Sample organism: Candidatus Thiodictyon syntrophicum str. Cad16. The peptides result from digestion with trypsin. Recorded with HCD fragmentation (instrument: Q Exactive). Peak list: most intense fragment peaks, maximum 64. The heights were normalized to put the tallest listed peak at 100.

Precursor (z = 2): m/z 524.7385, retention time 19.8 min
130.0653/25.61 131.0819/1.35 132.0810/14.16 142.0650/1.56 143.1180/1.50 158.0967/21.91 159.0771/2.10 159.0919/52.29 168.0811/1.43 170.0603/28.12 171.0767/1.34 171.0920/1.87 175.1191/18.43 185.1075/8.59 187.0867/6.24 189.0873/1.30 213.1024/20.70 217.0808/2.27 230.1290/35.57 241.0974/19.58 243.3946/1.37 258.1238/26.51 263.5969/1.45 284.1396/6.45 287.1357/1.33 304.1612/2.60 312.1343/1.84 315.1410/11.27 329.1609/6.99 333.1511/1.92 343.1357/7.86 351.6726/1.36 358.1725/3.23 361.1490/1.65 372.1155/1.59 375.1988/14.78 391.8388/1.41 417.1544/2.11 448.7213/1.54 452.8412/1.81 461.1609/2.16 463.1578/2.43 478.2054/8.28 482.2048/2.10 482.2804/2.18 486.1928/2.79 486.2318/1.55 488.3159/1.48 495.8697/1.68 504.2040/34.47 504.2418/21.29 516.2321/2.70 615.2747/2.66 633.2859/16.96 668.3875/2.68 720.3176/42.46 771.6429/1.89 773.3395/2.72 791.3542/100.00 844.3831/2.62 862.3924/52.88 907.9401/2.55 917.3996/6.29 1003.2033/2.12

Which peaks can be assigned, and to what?
y1 +R	175.1191
y2 +E	304.1612
y3 +A	375.1988
y4 +E	504.2418
y5 +E	633.2859
y6 +S	720.3176
y7 +A	791.3542
y8 +A	862.3924
b2 +WA	258.1238
b3 +A	329.1609
y2-NH3	287.1357
y3-NH3	358.1725
y4-H2O	486.2318
y5-H2O	615.2747
y7-H2O	773.3395
y8-H2O	844.3831
a2	230.1290
int(AS-CO)	131.0819
int(AS)	159.0771
int(SE-CO)	189.0873
int(SE)	217.0808
immonium W	159.0919

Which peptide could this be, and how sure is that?
WAASEEAER
Confidence in the match: very strong

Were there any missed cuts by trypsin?
The peptide contains none.

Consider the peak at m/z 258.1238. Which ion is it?
Identity of m/z 258.1238: b2 - the first 2 residues (WA), charge 1+.

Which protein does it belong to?
Uncharacterized protein (THSYN_09055, A0A2K8U6B5), residues 308 to 316.